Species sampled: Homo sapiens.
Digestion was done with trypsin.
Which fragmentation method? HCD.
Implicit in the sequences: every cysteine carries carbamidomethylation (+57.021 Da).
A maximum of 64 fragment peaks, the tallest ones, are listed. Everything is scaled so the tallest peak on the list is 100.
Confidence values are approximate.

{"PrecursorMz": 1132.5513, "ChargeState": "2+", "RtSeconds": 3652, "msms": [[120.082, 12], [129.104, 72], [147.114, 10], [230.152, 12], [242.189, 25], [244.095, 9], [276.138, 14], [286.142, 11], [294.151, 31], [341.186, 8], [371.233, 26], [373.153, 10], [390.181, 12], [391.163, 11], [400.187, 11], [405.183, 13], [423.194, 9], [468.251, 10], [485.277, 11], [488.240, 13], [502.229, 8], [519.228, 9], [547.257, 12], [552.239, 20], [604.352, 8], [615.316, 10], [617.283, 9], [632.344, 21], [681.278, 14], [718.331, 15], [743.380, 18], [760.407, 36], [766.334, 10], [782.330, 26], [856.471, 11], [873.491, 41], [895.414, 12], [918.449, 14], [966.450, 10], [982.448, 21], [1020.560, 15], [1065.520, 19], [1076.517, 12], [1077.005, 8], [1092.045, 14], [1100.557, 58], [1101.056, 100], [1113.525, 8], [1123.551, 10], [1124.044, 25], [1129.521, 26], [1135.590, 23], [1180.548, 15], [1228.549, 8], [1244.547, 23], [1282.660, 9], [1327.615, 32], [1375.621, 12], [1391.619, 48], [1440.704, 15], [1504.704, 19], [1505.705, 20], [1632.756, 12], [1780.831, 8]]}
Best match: IKENFQIFDFSLTEEEM[Oxidation]K (0.99)
PTMs: oxidation on M17
Error: +7.2 ppm
Source protein: Aldo-keto reductase family 1 member D1 (AKR1D1, P51857)
Protein positions: 280-297
Species: Homo sapiens
Precursor neutral mass: 2263.088 Da
Residues whose order the peaks leave open: I1-K2
Peaks accounted for:
y1: 147.114
y2: 294.151
y3: 423.194
y4: 552.239
y5: 681.278
y6: 782.330
y7: 895.414
y8: 982.448
y9: 1129.521
y10: 1244.547
y11: 1391.619
y12: 1504.704
y13: 1632.756
b2: 242.189
b3: 371.233
b4: 485.277
b5: 632.344
b6: 760.407
b7: 873.491
b8: 1020.560
b9: 1135.590
b10: 1282.660
y1-H2O: 129.104
y2-CH4SO: 230.152
y2-H2O: 276.138
y3-H2O: 405.183
y4-CH4SO: 488.240
y5-CH4SO: 617.283
y6-CH4SO: 718.331
y8-CH4SO: 918.449
y9-CH4SO: 1065.520
y10-CH4SO: 1180.548
y11-CH4SO: 1327.615
y12-CH4SO: 1440.704
b4-NH3: 468.251
b5-NH3: 615.316
b6-NH3: 743.380
b7-NH3: 856.471
a5: 604.352
precursor-CH4SO 2+: 1100.557
precursor-H2O 2+: 1123.551
precursor-NH3 2+: 1124.044
EN internal: 244.095
ENF-H2O internal: 373.153
NFQ internal: 390.181
ENF internal: 391.163
ENFQ internal: 519.228
imm(F): 120.082
precursor-CH4SO 2+ isotope: 1101.056
y12 isotope: 1505.705